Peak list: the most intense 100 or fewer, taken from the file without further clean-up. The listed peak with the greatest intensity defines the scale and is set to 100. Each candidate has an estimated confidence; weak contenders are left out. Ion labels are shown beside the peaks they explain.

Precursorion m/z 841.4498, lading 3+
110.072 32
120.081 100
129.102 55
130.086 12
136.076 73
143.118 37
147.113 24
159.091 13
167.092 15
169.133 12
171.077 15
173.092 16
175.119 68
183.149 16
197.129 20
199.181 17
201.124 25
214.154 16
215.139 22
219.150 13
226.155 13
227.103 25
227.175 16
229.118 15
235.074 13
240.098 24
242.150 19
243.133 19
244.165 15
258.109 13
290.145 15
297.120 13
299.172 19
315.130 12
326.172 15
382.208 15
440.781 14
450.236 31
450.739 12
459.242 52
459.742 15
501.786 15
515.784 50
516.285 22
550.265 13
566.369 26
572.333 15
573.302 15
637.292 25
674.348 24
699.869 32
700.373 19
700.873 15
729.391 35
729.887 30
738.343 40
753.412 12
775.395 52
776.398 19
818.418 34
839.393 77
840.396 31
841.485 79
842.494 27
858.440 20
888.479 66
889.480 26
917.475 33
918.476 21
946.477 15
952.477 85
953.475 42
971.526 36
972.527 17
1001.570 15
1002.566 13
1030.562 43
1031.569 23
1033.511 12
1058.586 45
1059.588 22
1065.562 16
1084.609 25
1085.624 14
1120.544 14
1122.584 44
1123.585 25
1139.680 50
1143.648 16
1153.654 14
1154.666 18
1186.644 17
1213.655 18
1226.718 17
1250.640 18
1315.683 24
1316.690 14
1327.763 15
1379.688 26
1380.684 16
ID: unassigned
Precursor neutral mass: 2521.328 Da

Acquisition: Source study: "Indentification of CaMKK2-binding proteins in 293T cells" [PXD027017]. Source organism: Homo sapiens. The proteins underwent trypsin digestion. MS instrument: Q Exactive | fragmentation: HCD.